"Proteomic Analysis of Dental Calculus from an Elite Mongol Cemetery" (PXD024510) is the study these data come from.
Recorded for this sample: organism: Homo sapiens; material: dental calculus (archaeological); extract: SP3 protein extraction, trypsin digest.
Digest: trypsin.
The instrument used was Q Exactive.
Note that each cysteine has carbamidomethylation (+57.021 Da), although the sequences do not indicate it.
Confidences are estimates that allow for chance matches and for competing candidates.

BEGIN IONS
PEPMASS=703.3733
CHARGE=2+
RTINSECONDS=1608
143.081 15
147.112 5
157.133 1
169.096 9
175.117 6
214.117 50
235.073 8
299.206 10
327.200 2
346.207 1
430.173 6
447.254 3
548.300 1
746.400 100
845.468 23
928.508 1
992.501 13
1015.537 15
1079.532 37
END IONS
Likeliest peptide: AAALSM[+15.9949]VPTTTGAAK, probability 0.99
Mods: oxidation on M6
Chemical formula: C59H104N16O21S
Precursor mass error: +2.7 ppm
Explained intensity: 93%
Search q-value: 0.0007
Order not shown by the fragments: P8-T9, G12-A14
Fragment ions:
  143.081 b2
  147.112 y1
  214.117 b3
  235.073 internal SM[+15.9949]
  299.206 a4
  327.200 b4
  346.207 y4
  447.254 y5
  548.300 y6
  746.400 y8
  845.468 y9
  928.508 y10-64
  992.501 y10
  1015.537 y11-64
  1079.532 y11